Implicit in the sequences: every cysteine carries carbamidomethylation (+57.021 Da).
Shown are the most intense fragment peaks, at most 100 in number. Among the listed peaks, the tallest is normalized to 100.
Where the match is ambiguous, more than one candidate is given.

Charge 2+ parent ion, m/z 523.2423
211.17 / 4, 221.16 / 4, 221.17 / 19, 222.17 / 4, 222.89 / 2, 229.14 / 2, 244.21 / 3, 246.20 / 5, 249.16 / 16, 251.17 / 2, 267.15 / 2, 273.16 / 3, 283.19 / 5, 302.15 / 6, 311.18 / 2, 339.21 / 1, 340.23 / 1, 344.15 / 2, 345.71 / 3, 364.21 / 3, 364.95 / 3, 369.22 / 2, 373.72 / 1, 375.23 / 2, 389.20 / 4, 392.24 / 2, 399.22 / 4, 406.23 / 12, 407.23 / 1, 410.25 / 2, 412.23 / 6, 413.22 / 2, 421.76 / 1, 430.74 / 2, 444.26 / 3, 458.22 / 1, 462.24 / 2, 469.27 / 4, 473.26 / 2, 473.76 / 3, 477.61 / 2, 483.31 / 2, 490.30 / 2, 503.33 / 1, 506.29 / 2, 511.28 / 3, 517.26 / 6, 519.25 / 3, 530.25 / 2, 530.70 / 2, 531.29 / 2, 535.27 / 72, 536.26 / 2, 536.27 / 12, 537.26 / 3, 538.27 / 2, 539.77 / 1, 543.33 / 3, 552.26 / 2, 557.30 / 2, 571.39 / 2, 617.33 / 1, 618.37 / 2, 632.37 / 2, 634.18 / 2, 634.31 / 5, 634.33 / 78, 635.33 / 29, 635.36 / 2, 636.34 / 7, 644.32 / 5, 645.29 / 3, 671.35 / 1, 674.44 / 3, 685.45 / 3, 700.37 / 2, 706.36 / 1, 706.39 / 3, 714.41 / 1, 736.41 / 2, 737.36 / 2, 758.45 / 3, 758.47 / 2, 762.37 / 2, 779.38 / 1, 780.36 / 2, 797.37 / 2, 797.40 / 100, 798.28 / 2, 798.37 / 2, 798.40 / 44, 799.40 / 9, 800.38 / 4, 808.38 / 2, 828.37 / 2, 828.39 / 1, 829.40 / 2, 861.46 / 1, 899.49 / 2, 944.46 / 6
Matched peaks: a2 = 221.17; y2 = 246.20; b2 = 249.16; y3-NH3 = 389.20; y6 2+ = 399.22; y3 = 406.23; y3 iso1 = 407.23; b3 = 412.23; b3 iso1 = 413.22; b4 = 511.28; y4-H2O = 517.26; y4 = 535.27; y4 iso1 = 536.26; y5 = 634.33; y5 iso1 = 635.33; y6-NH3 = 780.36; y6 = 797.40; y6 iso1 = 798.28; b6 = 800.38; y7 = 944.46
Sequence: TFYVECAR (99%)
PTMs: only the fixed ones
Molecular formula: C46H68N12O14S
Calculated monoisotopic mass: 1044.4699 Da
Precursor error: +0.2 ppm
Share of listed intensity explained: 60%
Residues whose order the peaks leave open: A7-R8

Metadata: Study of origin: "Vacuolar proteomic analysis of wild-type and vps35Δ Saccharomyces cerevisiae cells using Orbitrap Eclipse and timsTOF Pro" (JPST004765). The sample was obtained from Saccharomyces cerevisiae. Experimental condition: strain: BY4741; material: isolated vacuoles; genotype: vps35 deletion; time: stationary phase. Enzyme used for proteolysis: trypsin. Fragment m/z values are accurate only to about 0.5.